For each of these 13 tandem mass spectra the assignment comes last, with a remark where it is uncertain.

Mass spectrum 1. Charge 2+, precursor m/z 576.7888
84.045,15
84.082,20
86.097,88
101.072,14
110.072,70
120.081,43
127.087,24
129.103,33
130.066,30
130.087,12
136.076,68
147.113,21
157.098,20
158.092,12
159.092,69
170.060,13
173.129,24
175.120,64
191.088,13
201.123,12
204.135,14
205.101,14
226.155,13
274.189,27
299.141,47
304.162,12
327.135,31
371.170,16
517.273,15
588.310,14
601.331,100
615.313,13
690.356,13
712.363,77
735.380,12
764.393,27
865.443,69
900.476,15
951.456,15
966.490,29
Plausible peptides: no reliable match

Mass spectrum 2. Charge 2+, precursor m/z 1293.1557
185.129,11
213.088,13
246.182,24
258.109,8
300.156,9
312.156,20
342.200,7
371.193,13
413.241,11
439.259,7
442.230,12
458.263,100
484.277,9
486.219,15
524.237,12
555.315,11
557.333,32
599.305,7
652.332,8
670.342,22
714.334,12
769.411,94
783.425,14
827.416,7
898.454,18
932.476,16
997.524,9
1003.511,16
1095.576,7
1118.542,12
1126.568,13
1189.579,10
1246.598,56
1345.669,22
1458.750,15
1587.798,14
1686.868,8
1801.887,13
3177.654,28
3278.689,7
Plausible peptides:
1. AILDAADLDVELVGADAYPDVPDVK via the M+1 peak: 90%
Peak identities: 246.182: y_2+ +VK, 458.263: y_4+ +PD, 557.333: y_5+ +V, 769.411: y_7+ +PD, 932.476: y_8+ +Y, 1003.511: y_9+ +A, 1118.542: y_10+ +D, 1189.579: y_11+ +A, 1246.598: y_12+ +G, 1345.669: y_13+ +V, 1458.750: y_14+ +L, 1587.798: y_15+ +E, 1686.868: y_16+ +V, 1801.887: y_17+ +D, 185.129: b_2+ +AI, 413.241: b_4+ +LD, 484.277: b_5+ +A, 555.315: b_6+ +A, 670.342: b_7+ +D, 783.425: b_8+ +L, 898.454: b_9+ +D, 997.524: b_10+ +V, 1126.568: b_11+ +E, 652.332: b_7-H2O+, 213.088: int. PD, 258.109: int. DAA, 300.156: int. LDA, 312.156: int. PDV, 371.193: int. LDAA, 524.237: int. PDVPD

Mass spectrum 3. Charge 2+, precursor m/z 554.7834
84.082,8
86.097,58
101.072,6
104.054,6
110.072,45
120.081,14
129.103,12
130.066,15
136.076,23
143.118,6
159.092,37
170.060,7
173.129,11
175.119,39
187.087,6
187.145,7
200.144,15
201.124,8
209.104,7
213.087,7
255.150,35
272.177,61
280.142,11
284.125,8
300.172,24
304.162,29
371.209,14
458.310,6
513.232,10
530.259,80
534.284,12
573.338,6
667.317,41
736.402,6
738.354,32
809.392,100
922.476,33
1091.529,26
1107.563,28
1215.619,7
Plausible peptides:
1. WLDLYGWR: 45%
2. another sequence or form: 55%
Peak identities: 175.119: y_1+ +R, 809.392: y_6+, 922.476: y_7+ +L, 300.172: b_2+ +WL, 272.177: a_2+, 86.097: immonium L/I, 136.076: immonium Y, 159.092: immonium W

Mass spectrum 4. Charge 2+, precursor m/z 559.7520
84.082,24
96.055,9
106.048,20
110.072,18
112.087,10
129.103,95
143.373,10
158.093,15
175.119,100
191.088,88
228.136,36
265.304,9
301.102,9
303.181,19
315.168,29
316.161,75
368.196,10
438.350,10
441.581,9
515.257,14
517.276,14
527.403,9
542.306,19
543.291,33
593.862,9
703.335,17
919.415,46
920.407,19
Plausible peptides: none found

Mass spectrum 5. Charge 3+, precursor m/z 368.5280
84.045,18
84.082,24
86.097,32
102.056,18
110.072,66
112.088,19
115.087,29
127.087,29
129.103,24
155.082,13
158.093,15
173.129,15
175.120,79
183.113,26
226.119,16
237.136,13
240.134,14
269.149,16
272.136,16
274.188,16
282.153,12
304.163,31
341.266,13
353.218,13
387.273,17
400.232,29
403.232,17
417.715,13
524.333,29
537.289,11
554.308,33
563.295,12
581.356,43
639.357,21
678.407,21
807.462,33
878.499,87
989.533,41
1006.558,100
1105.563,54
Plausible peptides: unknown

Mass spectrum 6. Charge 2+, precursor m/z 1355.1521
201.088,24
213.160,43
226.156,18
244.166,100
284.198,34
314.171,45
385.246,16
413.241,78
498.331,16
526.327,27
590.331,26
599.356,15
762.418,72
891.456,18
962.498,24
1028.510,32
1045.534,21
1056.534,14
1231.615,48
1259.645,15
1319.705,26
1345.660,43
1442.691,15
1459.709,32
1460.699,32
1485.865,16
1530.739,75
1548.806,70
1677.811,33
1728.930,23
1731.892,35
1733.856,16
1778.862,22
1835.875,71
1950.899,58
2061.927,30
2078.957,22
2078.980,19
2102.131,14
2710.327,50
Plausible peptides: unassigned

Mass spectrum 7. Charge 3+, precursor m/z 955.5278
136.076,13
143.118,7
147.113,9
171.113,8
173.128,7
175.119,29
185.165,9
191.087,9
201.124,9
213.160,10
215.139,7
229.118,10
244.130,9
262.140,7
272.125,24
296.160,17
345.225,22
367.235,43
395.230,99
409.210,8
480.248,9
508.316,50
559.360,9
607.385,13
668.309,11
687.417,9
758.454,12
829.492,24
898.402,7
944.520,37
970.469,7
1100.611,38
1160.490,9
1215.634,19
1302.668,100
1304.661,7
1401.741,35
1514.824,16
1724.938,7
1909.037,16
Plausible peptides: unknown

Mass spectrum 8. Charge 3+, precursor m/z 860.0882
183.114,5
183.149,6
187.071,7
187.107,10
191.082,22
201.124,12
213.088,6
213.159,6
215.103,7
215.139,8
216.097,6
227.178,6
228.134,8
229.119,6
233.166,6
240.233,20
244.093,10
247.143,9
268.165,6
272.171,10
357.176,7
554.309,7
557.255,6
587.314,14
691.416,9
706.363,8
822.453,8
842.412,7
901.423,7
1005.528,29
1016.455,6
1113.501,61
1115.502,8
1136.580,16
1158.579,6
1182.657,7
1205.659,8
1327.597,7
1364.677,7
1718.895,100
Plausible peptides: unassigned

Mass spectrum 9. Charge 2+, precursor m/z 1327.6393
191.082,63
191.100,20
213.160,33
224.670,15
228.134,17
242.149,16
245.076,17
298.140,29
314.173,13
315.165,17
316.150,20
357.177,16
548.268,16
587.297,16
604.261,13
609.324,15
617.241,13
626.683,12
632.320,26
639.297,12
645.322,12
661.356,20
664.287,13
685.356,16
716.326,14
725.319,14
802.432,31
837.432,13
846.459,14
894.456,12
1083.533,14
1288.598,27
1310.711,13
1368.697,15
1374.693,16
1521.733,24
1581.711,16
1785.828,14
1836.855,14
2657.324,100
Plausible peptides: none found

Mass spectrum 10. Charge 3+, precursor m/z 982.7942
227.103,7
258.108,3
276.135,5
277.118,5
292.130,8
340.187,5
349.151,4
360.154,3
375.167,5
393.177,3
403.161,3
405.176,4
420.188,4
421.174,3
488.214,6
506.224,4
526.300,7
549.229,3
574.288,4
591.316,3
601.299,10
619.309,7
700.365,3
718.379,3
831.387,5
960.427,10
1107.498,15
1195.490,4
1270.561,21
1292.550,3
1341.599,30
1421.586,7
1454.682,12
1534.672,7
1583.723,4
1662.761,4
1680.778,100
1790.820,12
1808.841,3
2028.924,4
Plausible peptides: no confident match

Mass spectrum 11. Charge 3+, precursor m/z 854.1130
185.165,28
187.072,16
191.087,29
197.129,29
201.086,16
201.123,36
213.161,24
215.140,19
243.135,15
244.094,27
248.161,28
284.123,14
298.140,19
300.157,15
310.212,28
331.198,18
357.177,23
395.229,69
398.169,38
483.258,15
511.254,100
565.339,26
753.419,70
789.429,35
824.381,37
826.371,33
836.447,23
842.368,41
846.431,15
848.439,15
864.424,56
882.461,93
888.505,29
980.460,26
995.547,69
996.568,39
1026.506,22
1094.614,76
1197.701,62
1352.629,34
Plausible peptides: no confident match

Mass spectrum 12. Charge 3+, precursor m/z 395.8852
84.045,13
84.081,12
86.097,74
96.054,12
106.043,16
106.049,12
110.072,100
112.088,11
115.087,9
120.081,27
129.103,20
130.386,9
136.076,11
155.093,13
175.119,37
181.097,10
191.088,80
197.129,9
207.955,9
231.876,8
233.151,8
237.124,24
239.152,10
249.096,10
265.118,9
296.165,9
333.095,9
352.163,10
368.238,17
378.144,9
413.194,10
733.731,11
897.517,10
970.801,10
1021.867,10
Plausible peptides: unassigned

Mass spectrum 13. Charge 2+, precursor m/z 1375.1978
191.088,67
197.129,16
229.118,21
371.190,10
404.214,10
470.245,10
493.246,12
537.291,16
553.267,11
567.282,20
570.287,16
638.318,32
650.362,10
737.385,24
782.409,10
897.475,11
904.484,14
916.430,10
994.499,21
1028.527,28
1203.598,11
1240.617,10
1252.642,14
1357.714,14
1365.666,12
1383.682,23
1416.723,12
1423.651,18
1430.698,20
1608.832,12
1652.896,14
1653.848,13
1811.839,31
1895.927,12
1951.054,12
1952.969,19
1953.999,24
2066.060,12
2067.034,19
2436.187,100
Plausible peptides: unassigned

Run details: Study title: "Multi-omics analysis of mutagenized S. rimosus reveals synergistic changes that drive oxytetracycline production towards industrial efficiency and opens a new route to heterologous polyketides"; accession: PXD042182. Sample organism: Streptomyces rimosus subsp. rimosus. Digest: trypsin. Measurements were performed with Q Exactive HF as the instrument. Fragments with a clear isotope pattern were recalculated as singly charged ions.